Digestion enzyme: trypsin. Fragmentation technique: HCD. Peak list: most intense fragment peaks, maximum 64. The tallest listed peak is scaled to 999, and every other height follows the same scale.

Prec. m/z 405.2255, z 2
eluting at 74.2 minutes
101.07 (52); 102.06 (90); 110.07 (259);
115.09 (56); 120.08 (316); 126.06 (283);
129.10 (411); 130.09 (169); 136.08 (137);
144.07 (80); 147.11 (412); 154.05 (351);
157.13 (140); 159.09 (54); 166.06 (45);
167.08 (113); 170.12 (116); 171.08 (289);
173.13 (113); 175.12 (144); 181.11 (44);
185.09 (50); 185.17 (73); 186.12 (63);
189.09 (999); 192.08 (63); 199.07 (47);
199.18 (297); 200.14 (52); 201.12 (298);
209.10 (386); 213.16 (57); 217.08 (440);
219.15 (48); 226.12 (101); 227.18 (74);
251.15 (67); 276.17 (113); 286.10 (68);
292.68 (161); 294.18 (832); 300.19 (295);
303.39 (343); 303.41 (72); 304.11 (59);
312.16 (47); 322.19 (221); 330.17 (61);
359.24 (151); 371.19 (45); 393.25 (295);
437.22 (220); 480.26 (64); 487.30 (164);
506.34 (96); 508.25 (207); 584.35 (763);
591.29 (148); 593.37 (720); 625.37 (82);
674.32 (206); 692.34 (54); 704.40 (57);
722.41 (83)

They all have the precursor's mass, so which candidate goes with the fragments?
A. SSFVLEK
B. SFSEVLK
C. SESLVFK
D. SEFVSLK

The answer is SESLVFK, option C.

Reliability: high
Matched peaks: imm E at 102.06, imm F at 120.08, y1-H2O at 129.10, y1-NH3 at 130.09, y1 at 147.11, a2 at 189.09, b2-H2O at 199.07, b2 at 217.08, y2-H2O at 276.17, b3-H2O at 286.10, y2 at 294.18, SLV internal at 300.19, b3 at 304.11, ESL-H2O internal at 312.16, ESL internal at 330.17, y3 at 393.25, y4 at 506.34, y5 at 593.37, y6-H2O at 704.40, y6 at 722.41